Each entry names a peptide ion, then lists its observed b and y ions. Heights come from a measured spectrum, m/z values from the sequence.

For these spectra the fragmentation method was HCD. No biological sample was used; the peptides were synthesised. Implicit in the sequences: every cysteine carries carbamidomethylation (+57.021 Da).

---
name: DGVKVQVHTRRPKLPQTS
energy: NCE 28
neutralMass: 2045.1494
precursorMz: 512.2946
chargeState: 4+
x: [106.050, 173.056, 207.098, 272.124, 426.246, 432.209, 463.775, 499.287, 501.295, 538.990, 549.653, 571.341, 592.349, 592.352, 614.027, 625.374, 647.710]
int: [0.26, 0.02, 0.36, 0.02, 0.03, 0.01, 0.01, 0.13, 0.04, 0.06, 0.04, 0.05, 0.11, 0.11, 1.00, 0.02, 0.49]
label: ["y1", "b2", "y2", "b3", "b11+++", "y4", "y8++", "b5", "b13+++", "b14+++", "y14+++", "b15+++", "y10++", "y15+++", "b16+++", "y16+++", "b17+++"]

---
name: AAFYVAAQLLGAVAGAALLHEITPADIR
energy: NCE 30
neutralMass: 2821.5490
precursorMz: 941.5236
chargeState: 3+
x: [143.081, 175.119, 288.203, 290.150, 453.213, 526.280, 552.282, 571.320, 582.822, 623.319, 639.364, 672.367, 674.883, 694.356, 710.401, 738.912, 774.431, 785.452, 822.414, 823.965, 859.483, 887.994, 914.494, 935.499, 944.536, 1001.078, 1048.583, 1051.553, 1065.108, 1100.626, 1136.145, 1164.637, 1185.679, 1267.210, 1277.721, 1348.758, 1419.795, 1476.817, 1547.854, 1646.922, 1774.981, 1888.065]
int: [0.06, 0.09, 0.88, 0.51, 0.32, 0.03, 0.27, 0.29, 0.02, 0.23, 0.02, 0.23, 0.05, 0.16, 0.05, 0.14, 0.20, 0.19, 0.13, 0.16, 0.19, 1.00, 0.24, 0.20, 0.74, 0.44, 0.02, 0.45, 0.30, 0.36, 0.58, 0.23, 0.20, 0.09, 0.14, 0.15, 0.06, 0.22, 0.21, 0.06, 0.06, 0.03]
label: ["b2", "y1", "y2", "b3", "b4", "y9++", "b5", "y5", "y10++", "b6", "y11++", "y6", "y12++", "b7", "y13++", "y14++", "y15++", "y7", "b8", "y16++", "y17++", "y18++", "y8", "b9", "y19++", "y20++", "b10", "y9", "y21++", "y22++", "y23++", "y10", "y24++", "y25++", "y11", "y12", "y13", "y14", "y15", "y16", "y18", "y19"]

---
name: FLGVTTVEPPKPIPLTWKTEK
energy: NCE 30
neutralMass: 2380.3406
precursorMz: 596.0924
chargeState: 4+
x: [147.113, 261.160, 318.181, 377.203, 396.716, 417.250, 501.785, 505.298, 512.305, 606.853, 622.024, 655.707, 691.377, 707.737, 719.427, 767.953, 792.425, 832.475, 882.009, 905.509, 932.533, 983.056, 1002.562, 1212.699]
int: [0.17, 0.40, 0.26, 0.07, 0.02, 0.03, 0.30, 0.04, 0.15, 0.07, 0.06, 0.21, 0.10, 0.06, 0.07, 1.00, 0.16, 0.23, 0.22, 0.07, 0.18, 0.25, 0.23, 0.07]
label: ["y1", "b2", "b3", "y3", "y6++", "b4", "y8++", "y4", "y13+++", "y10++", "y16+++", "y17+++", "y5", "y19+++", "y12++", "y13++", "y6", "y14++", "y15++", "y7", "y16++", "y17++", "y8", "y10"]

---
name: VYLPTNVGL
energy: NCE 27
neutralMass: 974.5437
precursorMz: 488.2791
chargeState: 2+
x: [132.102, 189.123, 263.139, 288.192, 376.223, 600.335, 688.366, 713.419, 787.435, 844.456]
int: [1.00, 0.78, 0.61, 0.08, 0.10, 0.25, 0.45, 0.11, 0.12, 0.30]
label: ["y1", "y2", "b2", "y3", "b3", "y6", "b6", "y7", "b7", "b8"]

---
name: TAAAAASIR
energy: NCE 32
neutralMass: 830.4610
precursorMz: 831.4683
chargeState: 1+
x: [173.092, 175.119, 244.129, 288.203, 315.166, 375.235, 386.203, 446.272, 457.241, 517.309, 544.273, 588.346, 730.421]
int: [0.12, 1.00, 0.35, 0.15, 0.54, 0.13, 0.56, 0.10, 0.32, 0.09, 0.16, 0.08, 0.07]
label: ["b2", "y1", "b3", "y2", "b4", "y3", "b5", "y4", "b6", "y5", "b7", "y6", "y8"]

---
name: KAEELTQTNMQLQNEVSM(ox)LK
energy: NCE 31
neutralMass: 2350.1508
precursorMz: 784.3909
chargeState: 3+
x: [147.113, 200.139, 260.197, 329.182, 407.232, 451.235, 458.225, 482.742, 494.264, 508.256, 571.309, 573.777, 593.333, 637.806, 672.356, 694.348, 722.375, 758.377, 776.379, 800.415, 836.418, 879.920, 901.463, 947.474, 964.477, 1015.505, 1077.561, 1146.546, 1205.620, 1274.604]
int: [0.60, 0.12, 0.27, 0.17, 0.13, 0.08, 0.35, 0.09, 0.94, 0.15, 0.70, 0.43, 0.50, 0.07, 0.31, 0.23, 0.30, 0.15, 0.11, 0.63, 1.00, 0.13, 0.38, 0.47, 0.69, 0.73, 0.68, 0.27, 0.10, 0.34]
label: ["y1", "b2", "y2", "b3", "y3", "b8++", "b4", "y8++", "y4", "b9++", "b5", "b10++", "y5", "b11++", "b6", "b12++", "y6", "b13++", "y13++", "b7", "y7", "b15++", "b8", "y16++", "y8", "b9", "y9", "b10", "y10", "b11"]

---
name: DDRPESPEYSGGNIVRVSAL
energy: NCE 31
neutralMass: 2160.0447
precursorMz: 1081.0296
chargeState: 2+
x: [231.061, 387.162, 545.341, 613.258, 644.409, 700.290, 759.329, 886.914, 887.952, 926.385, 936.448, 966.003, 985.579, 1015.482, 1023.516, 1235.674, 1461.770, 1548.802]
int: [0.01, 0.16, 0.02, 0.13, 0.02, 0.05, 0.03, 0.05, 0.04, 0.07, 0.02, 0.59, 0.03, 0.07, 1.00, 0.06, 0.03, 0.02]
label: ["b2", "b3", "y5", "b5", "y6", "b6", "b14++", "b16++", "y17++", "b8", "b17++", "y18++", "y10", "b19++", "y19++", "y12", "y14", "y15"]

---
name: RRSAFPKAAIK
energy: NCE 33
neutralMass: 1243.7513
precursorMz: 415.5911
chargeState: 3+
x: [147.113, 157.108, 200.624, 236.143, 260.197, 309.677, 314.213, 331.234, 402.271, 422.251, 457.770, 466.782, 471.279, 493.288, 530.366, 549.830, 618.347, 627.419, 715.400, 843.495, 914.532, 985.569]
int: [0.47, 0.03, 0.03, 0.04, 0.11, 0.10, 0.03, 0.02, 0.04, 0.68, 0.68, 0.03, 0.06, 1.00, 0.02, 0.32, 0.07, 0.04, 0.09, 0.01, 0.01, 0.02]
label: ["y1", "b2++", "b3++", "b4++", "y2", "b5++", "y6++", "y3", "y4", "b7++", "b8++", "y9++", "b4", "b9++", "y5", "b10++", "b5", "y6", "b6", "b7", "b8", "b9"]

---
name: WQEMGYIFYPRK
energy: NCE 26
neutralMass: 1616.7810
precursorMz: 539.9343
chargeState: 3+
x: [147.113, 200.637, 282.169, 303.214, 315.145, 355.703, 400.267, 412.245, 444.188, 493.777, 522.287, 563.330, 575.228, 587.807, 632.250, 652.329, 710.398, 716.358, 736.345, 795.313, 823.482, 908.397, 986.546, 1043.567, 1055.465, 1174.608]
int: [0.02, 0.01, 0.05, 0.01, 0.20, 0.15, 0.39, 0.09, 0.05, 0.05, 0.17, 0.37, 0.01, 0.24, 0.05, 1.00, 0.74, 0.47, 0.02, 0.15, 0.17, 0.05, 0.02, 0.15, 0.02, 0.02]
label: ["y1", "y3++", "y4++", "y2", "b2", "y5++", "y3", "y6++", "b3", "y7++", "y8++", "y4", "b4", "y9++", "b5", "y10++", "y5", "y11++", "b11++", "b6", "y6", "b7", "y7", "y8", "b8", "y9"]